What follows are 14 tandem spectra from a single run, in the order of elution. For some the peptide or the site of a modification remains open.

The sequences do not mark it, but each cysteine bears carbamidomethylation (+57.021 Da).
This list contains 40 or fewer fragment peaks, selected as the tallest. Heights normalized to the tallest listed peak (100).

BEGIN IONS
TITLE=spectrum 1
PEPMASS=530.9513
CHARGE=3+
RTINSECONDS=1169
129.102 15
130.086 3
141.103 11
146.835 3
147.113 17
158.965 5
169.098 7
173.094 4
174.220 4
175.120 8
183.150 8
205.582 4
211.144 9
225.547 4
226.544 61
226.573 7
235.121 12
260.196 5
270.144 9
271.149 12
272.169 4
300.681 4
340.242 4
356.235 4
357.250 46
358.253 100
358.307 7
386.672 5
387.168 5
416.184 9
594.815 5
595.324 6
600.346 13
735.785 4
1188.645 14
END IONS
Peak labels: y1 (175.12) | y6 (600.35) | y6 2+ (300.68) | y11 (1188.65) | y11 2+ (594.82) | b2 (169.10) | a2 (141.10)
Rank 1: APPHPFESKPSVAAR (probable, 90%)
Modified residues: none | Cleavages seen: 4 of 14 | Source protein: Uncharacterized protein (FOMPIDRAFT_161733, S8FP49) | Protein positions: 2-16

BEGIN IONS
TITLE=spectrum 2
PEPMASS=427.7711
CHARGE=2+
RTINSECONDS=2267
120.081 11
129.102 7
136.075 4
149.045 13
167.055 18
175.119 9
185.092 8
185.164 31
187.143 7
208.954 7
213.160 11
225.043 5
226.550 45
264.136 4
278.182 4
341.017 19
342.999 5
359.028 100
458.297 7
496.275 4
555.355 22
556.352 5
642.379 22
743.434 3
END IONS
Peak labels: y4 (458.30) | y5 (555.36) | y5 2+ (278.18) | y6 (642.38) | b2 (213.16) | y1-H2O (129.10) | a2 (185.16)
Rank 1: VLSPPTLK (probable, 90%)
Modified residues: none | Cleavages seen: 3 of 7 | Source protein: Argonaute-like protein (FOMPIDRAFT_1058570, S8FRA0) | Protein positions: 450-457

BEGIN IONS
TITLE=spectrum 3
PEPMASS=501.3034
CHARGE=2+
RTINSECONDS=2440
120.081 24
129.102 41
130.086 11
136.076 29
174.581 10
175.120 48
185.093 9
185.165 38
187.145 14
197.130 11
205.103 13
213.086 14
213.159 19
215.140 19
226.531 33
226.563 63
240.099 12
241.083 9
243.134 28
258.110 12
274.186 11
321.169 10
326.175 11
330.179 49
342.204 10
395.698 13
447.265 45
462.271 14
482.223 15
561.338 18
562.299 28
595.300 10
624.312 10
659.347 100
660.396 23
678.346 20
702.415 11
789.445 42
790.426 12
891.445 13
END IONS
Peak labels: y1 (175.12) | y2 (274.19) | y4 (462.27) | y5 (561.34) | y6 (660.40) | y7 (789.45) | b2 (213.16) | b3 (342.20) | a2 (185.17)
Rank 1: VLEVVSTVR (confident, 99%)
Modified residues: none | Cleavages seen: 6 of 8

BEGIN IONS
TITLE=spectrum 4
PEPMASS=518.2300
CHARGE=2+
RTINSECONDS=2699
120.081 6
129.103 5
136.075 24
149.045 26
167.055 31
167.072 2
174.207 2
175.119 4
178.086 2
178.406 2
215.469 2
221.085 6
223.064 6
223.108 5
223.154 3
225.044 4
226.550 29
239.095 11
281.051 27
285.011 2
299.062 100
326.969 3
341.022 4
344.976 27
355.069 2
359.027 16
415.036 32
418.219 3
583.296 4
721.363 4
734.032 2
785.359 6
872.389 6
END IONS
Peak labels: y1 (175.12) | y4 (583.30) | y6 (785.36) | y7 (872.39) | y3-H2O (418.22) | a2 (223.11) | Imm-F (120.08) | Imm-Y (136.08)
Rank 1: YSSDFFNR (probable, 90%)
Modified residues: none | Cleavages seen: 4 of 7

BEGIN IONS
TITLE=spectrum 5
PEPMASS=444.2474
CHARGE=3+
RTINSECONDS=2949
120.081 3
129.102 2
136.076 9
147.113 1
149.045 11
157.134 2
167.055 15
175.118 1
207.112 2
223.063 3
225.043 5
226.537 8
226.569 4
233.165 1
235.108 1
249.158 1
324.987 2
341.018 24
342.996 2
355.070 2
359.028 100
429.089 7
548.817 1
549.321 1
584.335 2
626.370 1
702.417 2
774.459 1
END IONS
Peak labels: y1 (175.12) | y9 2+ (548.82) | y10 2+ (584.34) | b2 (235.11) | y6-NH3 (774.46) | a2 (207.11) | Imm-F (120.08) | Imm-Y (136.08) | y9 2+ isotope (549.32)
Rank 1: YAAYAFTVIRR (probable, 90%)
Modified residues: none | Cleavages seen: 3 of 10

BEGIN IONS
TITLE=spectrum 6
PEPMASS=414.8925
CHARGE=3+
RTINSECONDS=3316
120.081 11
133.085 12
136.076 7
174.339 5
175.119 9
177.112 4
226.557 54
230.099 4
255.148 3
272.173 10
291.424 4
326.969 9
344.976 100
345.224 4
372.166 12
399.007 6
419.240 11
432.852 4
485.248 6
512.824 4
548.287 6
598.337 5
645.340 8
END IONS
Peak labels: y1 (175.12) | y2 (272.17) | y3 (419.24) | y4 (548.29) | y5 (645.34) | b3 (372.17) | b4 (485.25) | b5 (598.34) | y2-NH3 (255.15) | Imm-F (120.08) | Imm-Y (136.08)
Rank 1: YAHLLPEFPR (confident, 99%)
Modified residues: none | Cleavages seen: 7 of 9 | Source protein: TauD/TfdA-like domain-containing protein (FOMPIDRAFT_1046262, S8FT35) | Protein positions: 39-48

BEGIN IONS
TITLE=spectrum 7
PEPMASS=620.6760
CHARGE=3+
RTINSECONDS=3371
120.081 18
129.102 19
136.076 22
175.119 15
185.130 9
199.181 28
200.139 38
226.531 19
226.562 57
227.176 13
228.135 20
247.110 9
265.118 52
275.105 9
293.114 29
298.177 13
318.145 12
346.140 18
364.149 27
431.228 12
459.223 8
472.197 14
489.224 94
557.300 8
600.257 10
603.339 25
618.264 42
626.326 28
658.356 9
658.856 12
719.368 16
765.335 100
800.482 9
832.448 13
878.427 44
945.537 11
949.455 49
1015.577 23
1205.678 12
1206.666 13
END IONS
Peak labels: y1 (175.12) | y5 (626.33) | y11 (1205.68) | y11 2+ (603.34) | b2 (228.14) | y12-H2O 2+ (658.36) | y12-NH3 2+ (658.86) | a2 (200.14)
Rank 1: NILWQPGPLSKPPQER (probable, 90%)
Modified residues: none | Cleavages seen: 4 of 15 | Source protein: Protein kinase domain-containing protein (FOMPIDRAFT_1116483, S8FPT0) | Protein positions: 679-694
Probably mixed in: EYALFEPGCR/2 at m/z 621.28, with b2 (293.11) | b3 (364.15) | y4 (489.22) | y5 (618.26) | y6 (765.34) | y8 (949.46)

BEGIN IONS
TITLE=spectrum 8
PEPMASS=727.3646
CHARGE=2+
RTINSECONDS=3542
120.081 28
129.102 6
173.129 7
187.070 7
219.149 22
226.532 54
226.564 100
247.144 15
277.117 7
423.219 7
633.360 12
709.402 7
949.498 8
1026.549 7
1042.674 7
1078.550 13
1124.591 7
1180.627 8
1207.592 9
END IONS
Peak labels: y3 (423.22) | y5 (633.36) | y8 (949.50) | y9 (1078.55) | y10 (1207.59) | b2 (247.14) | y1-H2O (129.10) | a2 (219.15) | Imm-F (120.08)
Rank 1: VFEETNTPLFEK (probable, 90%)
Modified residues: none | Cleavages seen: 5 of 11

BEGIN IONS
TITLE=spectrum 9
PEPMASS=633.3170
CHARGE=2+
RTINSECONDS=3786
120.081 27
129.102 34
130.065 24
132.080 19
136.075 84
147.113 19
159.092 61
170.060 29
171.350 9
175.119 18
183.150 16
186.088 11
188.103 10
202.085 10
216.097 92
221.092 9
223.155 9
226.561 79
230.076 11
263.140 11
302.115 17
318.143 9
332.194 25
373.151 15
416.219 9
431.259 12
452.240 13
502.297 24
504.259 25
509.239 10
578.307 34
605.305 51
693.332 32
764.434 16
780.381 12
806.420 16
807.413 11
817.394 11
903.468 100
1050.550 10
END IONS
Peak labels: y1 (175.12) | y6 (578.31) | y7 (693.33) | y8 (806.42) | y9 (903.47) | y9 2+ (452.24) | y10 (1050.55) | b2 (216.10) | y5-NH3 (504.26) | a2 (188.10) | int. GGA (186.09) | int. DGG (230.08) | Imm-F (120.08)
Rank 1: TNFPLDGGAFAR (confident, 99%)
Modified residues: none | Cleavages seen: 6 of 11 | Source protein: Glycogen debranching enzyme (FOMPIDRAFT_128035, S8FR05) | Protein positions: 30-41

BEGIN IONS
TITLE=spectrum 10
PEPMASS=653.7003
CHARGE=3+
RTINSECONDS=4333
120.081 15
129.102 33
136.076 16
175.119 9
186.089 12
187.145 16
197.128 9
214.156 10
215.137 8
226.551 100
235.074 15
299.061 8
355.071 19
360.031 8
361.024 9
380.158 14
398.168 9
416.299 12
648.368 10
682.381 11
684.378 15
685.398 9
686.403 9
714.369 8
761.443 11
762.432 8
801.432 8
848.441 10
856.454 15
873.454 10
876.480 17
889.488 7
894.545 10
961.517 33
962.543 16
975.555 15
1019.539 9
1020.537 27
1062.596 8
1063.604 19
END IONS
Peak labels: y1 (175.12) | y6 (648.37) | y8 (876.48) | y9 (975.56) | b8 (856.45)
Rank 1: ARDILDTAKVDLTSLATR (probable, 90%)
Modified residues: none | Cleavages seen: 5 of 17 | Source protein: MICOS complex subunit MIC60 (FOMPIDRAFT_1023149, S8EEK0) | Protein positions: 340-357

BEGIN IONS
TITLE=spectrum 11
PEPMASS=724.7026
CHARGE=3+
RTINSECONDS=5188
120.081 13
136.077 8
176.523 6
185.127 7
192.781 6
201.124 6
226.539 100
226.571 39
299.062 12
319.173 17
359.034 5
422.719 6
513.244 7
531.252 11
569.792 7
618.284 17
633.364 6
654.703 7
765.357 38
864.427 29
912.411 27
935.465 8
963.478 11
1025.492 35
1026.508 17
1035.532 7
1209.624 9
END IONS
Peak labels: y3 (319.17) | y5 (531.25) | y6 (618.28) | y7 (765.36) | y8 (864.43) | y9 (963.48) | b9 (912.41) | b10 (1025.49) | b10 2+ (513.24) | b11 2+ (569.79) | b12 (1209.62) | int. AL (185.13) | Imm-F (120.08)
Rank 1: ASTTDHDALILAVVFSPDGSR (probable, 90%)
Modified residues: none | Cleavages seen: 9 of 20

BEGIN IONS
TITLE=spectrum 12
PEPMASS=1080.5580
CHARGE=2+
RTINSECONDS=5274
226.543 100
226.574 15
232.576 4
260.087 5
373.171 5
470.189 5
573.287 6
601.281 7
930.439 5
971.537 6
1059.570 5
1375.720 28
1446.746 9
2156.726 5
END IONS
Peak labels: y9 (971.54) | y13 (1375.72) | y14 (1446.75) | b6 (601.28) | b5-H2O (470.19) | a6 (573.29) | int. SDG (260.09) | int. SDGI (373.17)
Rank 1: EVSDGIIAPGYSPEALDVLSK (possible, 60%); other (possible, 40%)

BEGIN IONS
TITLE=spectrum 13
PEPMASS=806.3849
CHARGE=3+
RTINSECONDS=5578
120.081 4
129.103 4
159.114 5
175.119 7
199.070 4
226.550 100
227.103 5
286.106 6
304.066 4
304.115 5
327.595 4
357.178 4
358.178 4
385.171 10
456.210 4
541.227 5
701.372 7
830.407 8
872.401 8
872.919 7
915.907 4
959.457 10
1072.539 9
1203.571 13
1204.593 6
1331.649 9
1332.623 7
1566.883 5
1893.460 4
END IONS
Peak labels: y1 (175.12) | y5 (701.37) | y6 (830.41) | y7 (959.46) | y8 (1072.54) | y9 (1203.57) | y10 (1331.65) | y13 2+ (872.40) | b3 (304.12) | b2-H2O (199.07) | b3-H2O (286.11) | b4-H2O (385.17) | b5-H2O (456.21) | Imm-F (120.08)
Rank 1: ESSVAISPEWQMLEEIEFHR (probable, 90%)
Modified residues: none | Cleavages seen: 9 of 19

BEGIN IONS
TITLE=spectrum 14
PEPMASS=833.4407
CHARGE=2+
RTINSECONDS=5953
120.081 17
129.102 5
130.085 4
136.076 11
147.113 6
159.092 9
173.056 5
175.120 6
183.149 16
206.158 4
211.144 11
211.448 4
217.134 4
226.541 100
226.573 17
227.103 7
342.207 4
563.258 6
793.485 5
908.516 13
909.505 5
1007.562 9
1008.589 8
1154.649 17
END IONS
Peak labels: y1 (147.11) | y7 (793.49) | y8 (908.52) | y10 (1154.65) | b2 (173.06) | y1-H2O (129.10) | y1-NH3 (130.09) | Imm-F (120.08)
Rank 1: GDEPLFVDILSSFVK (probable, 90%)
Modified residues: none | Cleavages seen: 5 of 14 | Source protein: Cytochrome b-c1 complex subunit 2, mitochondrial (FOMPIDRAFT_1023992, S8E5T2) | Protein positions: 107-121

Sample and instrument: In terms of species, the sample is from Fomitopsis pinicola. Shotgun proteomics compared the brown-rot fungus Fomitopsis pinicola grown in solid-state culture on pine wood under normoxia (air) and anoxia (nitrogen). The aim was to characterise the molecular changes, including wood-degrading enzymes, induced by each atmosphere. Proteins run briefly into SDS-PAGE, excised as a single band, trypsin digested; peptides analysed by LC-MS/MS on an Orbitrap (Q-Exactive HF / Exploris 480). For digestion, trypsin was used. Instrument for these spectra: Orbitrap Exploris 480.